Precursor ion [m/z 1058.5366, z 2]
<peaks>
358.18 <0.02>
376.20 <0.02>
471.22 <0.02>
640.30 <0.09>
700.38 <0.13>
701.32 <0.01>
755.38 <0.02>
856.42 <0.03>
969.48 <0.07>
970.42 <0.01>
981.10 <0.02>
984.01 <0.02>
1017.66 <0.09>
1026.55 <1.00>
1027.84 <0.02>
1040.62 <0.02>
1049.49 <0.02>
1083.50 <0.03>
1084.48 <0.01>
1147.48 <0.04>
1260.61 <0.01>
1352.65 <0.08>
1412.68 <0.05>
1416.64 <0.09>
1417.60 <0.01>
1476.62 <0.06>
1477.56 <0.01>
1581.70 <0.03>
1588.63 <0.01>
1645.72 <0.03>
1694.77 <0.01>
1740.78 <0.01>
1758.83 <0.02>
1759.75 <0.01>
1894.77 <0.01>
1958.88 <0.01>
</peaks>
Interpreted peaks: y1+ +K(+229.16) (376.20); y3+ +TY (640.30); y4+ +D (755.38); y5+ +T (856.42); y6+ +I (969.48); y10+ (1416.64); y13+ +GGD (1645.72); b2+ +(+229.16)-QI (471.22); b5+ +GGD (700.38); b9+ (1147.48); b10+ +I (1260.61); b12+ +TD (1476.62); b5+ isotope (701.32); y6+ isotope (970.42); y10+ isotope (1417.60); b12+ isotope (1477.56)
Match: (+229.16)-QIGGDGM(+15.99)QDITDTYK(+229.16)
Estimated probability: 0.99
Could also be: -
Mods: a TMT 6/10/11-plex tag on the N-terminus, oxidation on M7 and a TMT 6/10/11-plex tag on K15
Monoisotopic mass: 2115.0560 Da
Mass error: +1.3 ppm
Explained intensity: 31%
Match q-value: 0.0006
Protein: Coagulation factor XIII A chain (F13a1, Q8BH61)
Location: 469-483
Species: Mus musculus
Precursor neutral mass: 2115.059 Da
Residues the ladder does not order: Q1-I2, G3-D5, G6-D9, T13-Y14

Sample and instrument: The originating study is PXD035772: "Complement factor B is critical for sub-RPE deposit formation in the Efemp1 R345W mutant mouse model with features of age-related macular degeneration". This one is from Mus musculus. Digestion was done with trypsin. Instrument and fragmentation method: Orbitrap Fusion Lumos, CID. Fragment masses are of low resolution, good to about 0.5 m/z.